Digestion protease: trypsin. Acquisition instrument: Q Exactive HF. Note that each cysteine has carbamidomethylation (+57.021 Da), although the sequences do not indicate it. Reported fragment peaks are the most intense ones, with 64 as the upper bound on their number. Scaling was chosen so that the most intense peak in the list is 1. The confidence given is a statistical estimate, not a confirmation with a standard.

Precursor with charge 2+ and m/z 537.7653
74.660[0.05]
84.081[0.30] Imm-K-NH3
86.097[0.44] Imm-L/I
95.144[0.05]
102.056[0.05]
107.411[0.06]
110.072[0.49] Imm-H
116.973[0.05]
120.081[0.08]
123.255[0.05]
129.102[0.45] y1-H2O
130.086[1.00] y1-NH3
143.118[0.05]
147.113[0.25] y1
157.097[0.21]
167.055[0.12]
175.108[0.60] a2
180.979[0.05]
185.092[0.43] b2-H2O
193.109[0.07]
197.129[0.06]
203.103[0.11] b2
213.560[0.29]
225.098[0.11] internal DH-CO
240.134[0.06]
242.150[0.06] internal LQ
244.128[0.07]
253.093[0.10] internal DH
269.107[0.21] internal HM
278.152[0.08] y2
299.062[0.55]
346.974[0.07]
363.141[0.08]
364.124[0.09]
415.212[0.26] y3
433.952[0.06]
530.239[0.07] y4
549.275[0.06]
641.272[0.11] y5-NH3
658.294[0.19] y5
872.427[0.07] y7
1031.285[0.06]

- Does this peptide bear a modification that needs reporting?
  Nope.

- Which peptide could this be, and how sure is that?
  TTTLQDHMK
Conf.: 0.99

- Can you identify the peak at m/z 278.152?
  m/z 278.152 = y2; the last 2 residues (MK), charge 1+.

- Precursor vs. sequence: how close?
  Calculated m/z: 537.7660; error: -1.4 ppm.